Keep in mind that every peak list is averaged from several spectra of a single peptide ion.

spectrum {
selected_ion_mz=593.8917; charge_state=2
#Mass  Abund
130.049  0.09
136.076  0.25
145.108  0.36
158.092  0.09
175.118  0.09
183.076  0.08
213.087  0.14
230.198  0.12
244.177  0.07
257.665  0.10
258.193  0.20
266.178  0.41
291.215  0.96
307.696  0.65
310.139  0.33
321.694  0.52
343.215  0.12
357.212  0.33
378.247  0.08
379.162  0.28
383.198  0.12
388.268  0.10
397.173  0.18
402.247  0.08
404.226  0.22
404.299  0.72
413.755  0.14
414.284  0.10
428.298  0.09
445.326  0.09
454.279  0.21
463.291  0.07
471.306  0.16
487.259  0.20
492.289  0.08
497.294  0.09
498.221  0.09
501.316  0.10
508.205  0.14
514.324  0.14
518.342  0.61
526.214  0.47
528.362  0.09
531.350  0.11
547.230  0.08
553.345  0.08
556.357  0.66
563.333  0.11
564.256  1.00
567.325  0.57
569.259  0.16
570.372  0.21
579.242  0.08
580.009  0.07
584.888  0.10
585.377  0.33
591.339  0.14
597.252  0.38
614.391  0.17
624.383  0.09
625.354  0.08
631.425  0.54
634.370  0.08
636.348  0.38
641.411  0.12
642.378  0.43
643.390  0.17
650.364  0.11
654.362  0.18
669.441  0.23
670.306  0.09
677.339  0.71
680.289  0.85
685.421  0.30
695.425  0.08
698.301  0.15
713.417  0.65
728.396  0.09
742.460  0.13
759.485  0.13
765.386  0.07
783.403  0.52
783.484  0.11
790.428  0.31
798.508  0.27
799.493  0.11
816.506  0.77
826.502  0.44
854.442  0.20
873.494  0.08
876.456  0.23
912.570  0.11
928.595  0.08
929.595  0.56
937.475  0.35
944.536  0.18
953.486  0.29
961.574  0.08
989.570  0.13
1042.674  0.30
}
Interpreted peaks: {"291.215": "y1", "816.506": "y6", "404.299": "y2", "556.357": "b4", "518.342": "y3", "929.595": "y7", "631.425": "y4", "145.108": "tag ion", "585.377": "precursor-NH3++", "669.441": "b5", "258.193": "b1", "742.460": "y5-NH3", "759.485": "y5", "230.198": "a1", "912.570": "y7-NH3", "783.484": "b6", "501.316": "y3-NH3", "584.888": "precursor-H2O++", "428.298": "b3", "528.362": "a4"}
Assignment: (+144.10)-LIGQLNLK(+144.10)
Match confidence: 99%
Mods: an iTRAQ 4-plex tag on the N-terminus and an iTRAQ 4-plex tag on K8 | Order taken from the database: none

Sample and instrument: Material from Plasmodium falciparum was analysed. Fragmentation was carried out by HCD.